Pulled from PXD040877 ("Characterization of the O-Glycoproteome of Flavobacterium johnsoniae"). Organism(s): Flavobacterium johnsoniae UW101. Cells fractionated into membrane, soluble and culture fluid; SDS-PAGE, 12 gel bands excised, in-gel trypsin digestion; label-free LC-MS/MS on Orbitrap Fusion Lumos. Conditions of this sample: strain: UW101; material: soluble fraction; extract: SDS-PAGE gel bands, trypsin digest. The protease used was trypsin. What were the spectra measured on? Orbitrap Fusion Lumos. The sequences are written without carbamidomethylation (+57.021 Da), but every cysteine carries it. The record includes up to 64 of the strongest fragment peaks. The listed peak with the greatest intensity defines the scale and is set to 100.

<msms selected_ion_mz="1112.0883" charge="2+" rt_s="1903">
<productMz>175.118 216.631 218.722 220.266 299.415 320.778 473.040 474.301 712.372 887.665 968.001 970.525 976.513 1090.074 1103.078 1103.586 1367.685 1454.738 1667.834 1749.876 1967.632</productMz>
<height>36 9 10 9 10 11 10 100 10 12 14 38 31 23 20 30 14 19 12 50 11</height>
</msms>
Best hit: GLTPGLNVSGGSGRPGVGADVSIR - 0.60; alternatively something unlisted - 0.40
Precursor neutral mass: 2222.162 Da
Peak assignments:
m/z 175.118: y(1)
m/z 474.301: y(4)
m/z 968.001: y(21)-NH3++
m/z 970.525: y(10)
m/z 976.513: y(21)++
m/z 1103.078: p-H2O++
m/z 1103.586: p-H2O++ isotope
m/z 1367.685: y(15)-NH3
m/z 1454.738: y(16)-NH3
m/z 1667.834: y(18)-NH3
m/z 1749.876: b(20)